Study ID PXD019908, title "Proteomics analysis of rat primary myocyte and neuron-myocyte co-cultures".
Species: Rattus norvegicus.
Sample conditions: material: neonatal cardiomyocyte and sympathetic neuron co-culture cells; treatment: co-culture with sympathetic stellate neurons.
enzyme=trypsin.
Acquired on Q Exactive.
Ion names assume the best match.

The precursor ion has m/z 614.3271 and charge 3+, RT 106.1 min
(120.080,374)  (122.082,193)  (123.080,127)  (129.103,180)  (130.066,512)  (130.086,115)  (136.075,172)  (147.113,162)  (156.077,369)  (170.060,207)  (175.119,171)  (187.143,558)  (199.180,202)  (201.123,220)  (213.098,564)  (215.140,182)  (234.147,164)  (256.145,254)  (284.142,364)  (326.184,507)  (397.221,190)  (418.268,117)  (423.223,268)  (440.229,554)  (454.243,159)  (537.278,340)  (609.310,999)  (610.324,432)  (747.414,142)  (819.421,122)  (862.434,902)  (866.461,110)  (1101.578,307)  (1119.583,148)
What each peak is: 156.077 is y1 | 213.098 is y2 | 326.184 is y3 | 609.310 is y5 | 866.461 is y8 | 440.229 is b4 | 537.278 is b5 | 747.414 is b7 | 862.434 is b8 | 1119.583 is b11 | 1101.578 is b11-H2O | 201.123 is int. SI | 256.145 is int. PW-CO | 284.142 is int. PW | 397.221 is int. IPW | 423.223 is int. PPLD | 454.243 is int. PWLG
Potential peptides:
1. RPGEPPLDLGSIPWLGH - secure
Monoisotopic mass: 1839.9632 Da
Error: -2.0 ppm
Matched intensity: 62%
Bonds covered: 10 of 16
Termini: one end was not made by the enzyme
Order not fixed by the main ion series: R1-E4, P6-L7, G10-S11, P13-W14